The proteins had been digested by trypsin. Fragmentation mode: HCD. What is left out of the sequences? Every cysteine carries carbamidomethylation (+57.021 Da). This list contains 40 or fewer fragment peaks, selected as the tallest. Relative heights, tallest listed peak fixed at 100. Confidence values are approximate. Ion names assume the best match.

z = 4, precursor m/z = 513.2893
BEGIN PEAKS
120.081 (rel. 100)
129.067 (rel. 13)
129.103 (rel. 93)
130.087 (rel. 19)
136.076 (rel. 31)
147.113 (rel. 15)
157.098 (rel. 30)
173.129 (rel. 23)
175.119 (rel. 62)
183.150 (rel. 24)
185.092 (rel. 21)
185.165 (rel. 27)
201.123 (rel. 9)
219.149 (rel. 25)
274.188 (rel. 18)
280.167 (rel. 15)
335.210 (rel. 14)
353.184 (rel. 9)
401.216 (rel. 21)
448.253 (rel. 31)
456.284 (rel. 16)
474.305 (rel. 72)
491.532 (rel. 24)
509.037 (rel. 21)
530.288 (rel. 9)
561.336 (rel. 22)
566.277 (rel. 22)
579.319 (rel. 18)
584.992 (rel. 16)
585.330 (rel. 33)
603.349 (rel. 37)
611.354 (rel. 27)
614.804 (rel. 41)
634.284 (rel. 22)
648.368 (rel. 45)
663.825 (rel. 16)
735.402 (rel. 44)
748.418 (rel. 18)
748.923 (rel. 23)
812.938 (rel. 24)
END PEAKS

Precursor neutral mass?
2049.128 Da, calculated as (m/z − 1.00728) × 4.

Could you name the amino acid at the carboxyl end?
The residue is arginine (R).

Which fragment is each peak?
175.12: y1
274.19: y2
474.31: y4
603.35: y5
748.42: y13++
812.94: y14++
584.99: y15+++
491.53: y17++++
185.09: b2
280.17: b3-H2O
157.10: a2
509.04: p-NH3++++
173.13: int SL-CO
201.12: int SL
120.08: imm(F)
585.33: y15+++ isotope
748.92: y13++ isotope

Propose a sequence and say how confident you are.
#1 SPIKESLFRSSSKESLVR: 0.99